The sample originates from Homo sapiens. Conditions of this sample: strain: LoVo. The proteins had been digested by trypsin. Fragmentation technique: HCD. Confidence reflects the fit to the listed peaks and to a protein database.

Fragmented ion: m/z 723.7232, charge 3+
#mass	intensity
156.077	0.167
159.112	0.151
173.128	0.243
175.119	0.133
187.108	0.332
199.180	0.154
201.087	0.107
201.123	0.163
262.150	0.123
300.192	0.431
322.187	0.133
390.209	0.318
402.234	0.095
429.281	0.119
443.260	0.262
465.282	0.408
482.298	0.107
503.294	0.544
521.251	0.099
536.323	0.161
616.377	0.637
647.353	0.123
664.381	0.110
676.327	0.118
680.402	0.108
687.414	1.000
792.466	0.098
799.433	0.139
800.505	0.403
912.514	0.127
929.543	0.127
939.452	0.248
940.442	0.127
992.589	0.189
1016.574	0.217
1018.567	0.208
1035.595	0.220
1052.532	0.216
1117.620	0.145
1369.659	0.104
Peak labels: 175.119 [y1] | 262.150 [y2] | 390.209 [y3] | 503.294 [y4] | 616.377 [y5] | 676.327 [b12-18^2+] | 687.414 [y6] | 800.505 [y7] | 912.514 [y8-17] | 929.543 [y8] | 939.452 [b8] | 1016.574 [y9] | 1052.532 [b9] | 1117.620 [y10] | 1369.659 [b12]
Peptide matches:
  (carb)-SLETEHKALTSEIALLQSR | 0.85
  SLETEHK(carb)ALTSEIALLQSR | 0.10
Mods: carbamylation on the N-terminus | Formula: C92H157N27O33 | Matched intensity: 50% | Bonds covered: 11 of 18 | Protein match: Dolichyl-diphosphooligosaccharide--protein glycosyltransferase subunit 1 (RPN1, P04843) | Location: 518-536 | Observed mass: 2168.148 Da